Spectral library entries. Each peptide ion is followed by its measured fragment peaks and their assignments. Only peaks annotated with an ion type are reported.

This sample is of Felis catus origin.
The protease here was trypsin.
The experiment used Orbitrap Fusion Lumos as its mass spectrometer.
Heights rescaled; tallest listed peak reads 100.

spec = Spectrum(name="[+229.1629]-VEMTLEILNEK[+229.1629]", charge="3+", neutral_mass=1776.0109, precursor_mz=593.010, peakList={102.054: (14, "immonium E"), 215.138: (5, "TL internal"), 226.081: (6, "NE-H2O internal"), 230.169: (44, "intact tag"), 243.133: (8, "LE internal"), 244.092: (7, "NE internal"), 376.275: (75, "y1"), 430.284: (5, "a2"), 458.281: (8, "b2"), 505.317: (23, "y2"), 589.320: (14, "b3"), 602.334: (13, "y3-NH3"), 619.359: (55, "y3"), 672.357: (17, "b4-H2O"), 690.366: (43, "b4"), 715.413: (10, "y4-NH3"), 732.443: (17, "y4"), 785.443: (7, "b5-H2O"), 803.448: (29, "b5"), 932.492: (100, "b6"), 1045.576: (17, "b7")})
Confidence: high